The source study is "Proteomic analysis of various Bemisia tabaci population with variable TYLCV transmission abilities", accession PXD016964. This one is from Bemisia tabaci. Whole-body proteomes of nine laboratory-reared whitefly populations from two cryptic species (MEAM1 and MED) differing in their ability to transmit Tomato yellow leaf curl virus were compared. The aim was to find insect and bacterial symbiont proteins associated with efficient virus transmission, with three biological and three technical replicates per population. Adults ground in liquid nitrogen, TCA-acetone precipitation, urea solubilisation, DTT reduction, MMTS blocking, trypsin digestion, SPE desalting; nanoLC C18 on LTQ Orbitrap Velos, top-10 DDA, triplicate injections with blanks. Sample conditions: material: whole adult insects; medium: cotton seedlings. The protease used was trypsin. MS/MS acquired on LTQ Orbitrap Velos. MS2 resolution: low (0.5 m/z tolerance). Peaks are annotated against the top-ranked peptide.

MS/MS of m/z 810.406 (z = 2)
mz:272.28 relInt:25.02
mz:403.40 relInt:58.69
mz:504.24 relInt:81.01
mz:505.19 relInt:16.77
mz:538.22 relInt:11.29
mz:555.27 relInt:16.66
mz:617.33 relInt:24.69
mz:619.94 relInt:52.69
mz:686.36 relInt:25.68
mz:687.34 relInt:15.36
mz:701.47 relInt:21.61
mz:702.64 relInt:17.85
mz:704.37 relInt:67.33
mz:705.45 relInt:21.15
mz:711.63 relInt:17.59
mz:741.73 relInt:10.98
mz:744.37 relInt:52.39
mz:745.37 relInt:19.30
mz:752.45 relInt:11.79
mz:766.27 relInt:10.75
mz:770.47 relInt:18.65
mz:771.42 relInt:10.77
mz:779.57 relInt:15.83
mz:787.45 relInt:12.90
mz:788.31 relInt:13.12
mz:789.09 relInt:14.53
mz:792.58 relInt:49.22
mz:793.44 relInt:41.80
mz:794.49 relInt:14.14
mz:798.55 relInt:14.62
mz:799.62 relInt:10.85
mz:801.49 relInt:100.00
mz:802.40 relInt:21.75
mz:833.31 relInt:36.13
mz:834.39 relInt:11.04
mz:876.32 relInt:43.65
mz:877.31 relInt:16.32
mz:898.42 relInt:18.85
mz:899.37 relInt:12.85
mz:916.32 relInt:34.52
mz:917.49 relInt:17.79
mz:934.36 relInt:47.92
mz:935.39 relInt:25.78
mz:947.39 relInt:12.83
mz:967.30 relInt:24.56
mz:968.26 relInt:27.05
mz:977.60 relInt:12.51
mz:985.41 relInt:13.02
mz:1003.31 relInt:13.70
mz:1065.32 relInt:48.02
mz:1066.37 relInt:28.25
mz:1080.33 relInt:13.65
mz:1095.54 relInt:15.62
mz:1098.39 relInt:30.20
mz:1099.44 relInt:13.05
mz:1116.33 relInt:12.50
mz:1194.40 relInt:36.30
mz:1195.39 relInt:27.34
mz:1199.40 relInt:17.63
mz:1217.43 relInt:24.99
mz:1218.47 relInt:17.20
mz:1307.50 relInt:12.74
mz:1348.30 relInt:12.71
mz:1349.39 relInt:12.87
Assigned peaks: 801.49 precursor-H2O++, 504.24 y5+, 704.37 y7+, 403.40 y4+, 1065.32 y10+, 934.36 y9+, 1194.40 y11+, 833.31 y8+, 916.32 b8+, 1098.39 b10-H2O+, 1066.37 y10+ isotope, 1195.39 y11+ isotope, 935.39 y9+ isotope, 686.36 b6+, 1217.43 b11+, 617.33 y6+, 705.45 y7+ isotope, 898.42 b8-H2O+, 917.49 b8+ isotope, 1199.40 b11-H2O+, 1218.47 b11+ isotope, 505.19 y5+ isotope, 555.27 b5+, 1003.31 b9+, 985.41 b9-H2O+, 787.45 b7+, 1307.50 y12+, 1116.33 b10+, 538.22 b5-NH3+, 834.39 y8+ isotope
Possible peptides:
#1 VVNIEMTESLTGGNR, 0.99
Mods: none
Elemental formula: C66H114N20O25S
Share of listed intensity explained: 57%
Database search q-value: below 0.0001
From protein: Resistance to inhibitors of cholinesterase protein 3 N-terminal domain-containing protein (BEMITA_LOCUS1913, A0A9P0EWZ0)
Observed mass: 1618.797 Da
Order taken from the database: V1-N3, G12-R15